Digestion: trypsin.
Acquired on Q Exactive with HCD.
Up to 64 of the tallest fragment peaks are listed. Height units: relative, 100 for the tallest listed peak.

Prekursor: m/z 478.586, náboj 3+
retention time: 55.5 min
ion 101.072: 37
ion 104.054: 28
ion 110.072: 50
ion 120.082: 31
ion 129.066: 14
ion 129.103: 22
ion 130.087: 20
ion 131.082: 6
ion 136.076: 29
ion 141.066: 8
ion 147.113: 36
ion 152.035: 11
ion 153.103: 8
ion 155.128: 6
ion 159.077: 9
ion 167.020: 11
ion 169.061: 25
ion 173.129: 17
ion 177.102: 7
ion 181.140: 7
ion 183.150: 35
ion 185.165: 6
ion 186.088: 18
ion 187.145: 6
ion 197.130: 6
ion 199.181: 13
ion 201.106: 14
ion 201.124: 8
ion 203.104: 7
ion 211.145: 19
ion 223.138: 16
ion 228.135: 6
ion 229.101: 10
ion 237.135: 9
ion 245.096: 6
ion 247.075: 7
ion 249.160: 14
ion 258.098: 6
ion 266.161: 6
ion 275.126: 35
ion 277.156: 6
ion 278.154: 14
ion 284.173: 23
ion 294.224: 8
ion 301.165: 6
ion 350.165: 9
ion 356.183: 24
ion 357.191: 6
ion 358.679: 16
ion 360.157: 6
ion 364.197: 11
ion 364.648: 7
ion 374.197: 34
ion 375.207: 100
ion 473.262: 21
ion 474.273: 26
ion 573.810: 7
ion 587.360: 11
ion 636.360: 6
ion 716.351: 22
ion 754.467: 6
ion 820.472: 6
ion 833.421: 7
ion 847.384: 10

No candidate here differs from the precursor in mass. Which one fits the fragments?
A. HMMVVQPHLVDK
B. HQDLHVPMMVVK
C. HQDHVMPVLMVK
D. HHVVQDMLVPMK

HHVVQDMLVPMK, choice D.

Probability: 0.99
Annotated peaks: 147.113 = y1 | 278.154 = y2 | 375.207 = y3 | 474.273 = y4 | 587.360 = y5 | 833.421 = y7 | 275.126 = b2 | 374.197 = b3 | 473.262 = b4 | 237.135 = b4²⁺ | 301.165 = b5²⁺ | 716.351 = b6 | 358.679 = b6²⁺ | 847.384 = b7 | 129.103 = y1-H2O | 130.087 = y1-NH3 | 356.183 = b3-H2O | 350.165 = b6-NH3²⁺ | 197.130 = int(VP) | 201.106 = int(PM-CO) | 228.135 = int(VQ) | 229.101 = int(PM) | 247.075 = int(DM) | 360.157 = int(DML) | 101.072 = imm. Q | 104.054 = imm. M | 110.072 = imm. H